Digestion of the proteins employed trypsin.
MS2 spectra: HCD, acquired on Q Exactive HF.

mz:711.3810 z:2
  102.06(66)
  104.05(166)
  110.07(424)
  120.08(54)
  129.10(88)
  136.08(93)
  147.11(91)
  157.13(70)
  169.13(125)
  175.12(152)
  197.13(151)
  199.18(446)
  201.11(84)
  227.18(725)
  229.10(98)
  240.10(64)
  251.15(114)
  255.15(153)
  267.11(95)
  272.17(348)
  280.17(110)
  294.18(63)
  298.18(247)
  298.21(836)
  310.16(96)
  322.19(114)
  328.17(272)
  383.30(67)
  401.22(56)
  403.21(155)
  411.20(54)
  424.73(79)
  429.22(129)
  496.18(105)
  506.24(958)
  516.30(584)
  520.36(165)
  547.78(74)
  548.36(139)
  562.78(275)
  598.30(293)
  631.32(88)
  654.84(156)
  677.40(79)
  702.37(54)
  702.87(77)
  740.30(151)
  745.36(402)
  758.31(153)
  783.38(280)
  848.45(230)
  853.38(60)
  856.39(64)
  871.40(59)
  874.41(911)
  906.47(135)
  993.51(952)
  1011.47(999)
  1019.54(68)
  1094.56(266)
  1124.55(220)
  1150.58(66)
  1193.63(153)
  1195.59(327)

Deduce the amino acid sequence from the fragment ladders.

A precursor at m/z 711.3810 with charge 2+ means a neutral mass of 1420.747 Da.

y ladder (C-terminus first), start = water + proton (19.018):
y1 175.12: +156.10 = R
y2 272.17: +97.05 = P
y3 403.21: +131.04 = M
y4 516.30: +113.09 = L/I
y5 631.32: +115.02 = D
y6 745.36: +114.04 = N
y7 874.41: +129.05 = E
y8 1011.47: +137.06 = H
y9 1124.55: +113.08 = L/I
y10 1195.59: +71.04 = A
MH+ - last y ion: 226.16 = a mass that would fit L/I + L/I

Series: b; read from: N-terminus; start: a proton (1.007):
b2 227.18: +226.17 = a mass that would fit L/I + L/I
b3 298.21: +71.03 = A
b5 548.36: +250.15 = a mass that would fit H + L/I
b 906.47: +358.11 = a gap, left open

Together the steps give [226.17 Da]ALHENDLMPR, with each open stretch written as its mass. L = Leu or Ile.

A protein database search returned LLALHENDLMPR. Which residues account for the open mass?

Gap 226.17 -> LL (226.168)
Peptide mass: 1420.750 Da (calculated).

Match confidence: firm
Peak annotations:
imm. E 102.06
imm. M 104.05
imm. H 110.07
y1+ 175.12
a2+ 199.18
internal-MP-CO 201.11
b2+ 227.18
internal-MP 229.10
internal-LH 251.15
y2-NH3+ 255.15
internal-HE 267.11
y2+ 272.17
b3+ 298.21
internal-ALH 322.19
y3+ 403.21
internal-HEND 496.18
y8++ 506.24
y4+ 516.30
a5+ 520.36
b5+ 548.36
y9++ 562.78
y10++ 598.30
y5+ 631.32
y11++ 654.84
p-H2O++ 702.37
p-NH3++ 702.87
y6+ 745.36
y7-H2O+ 856.39
y7+ 874.41
b8+ 906.47
y8+ 1011.47
y9+ 1124.55
y10+ 1195.59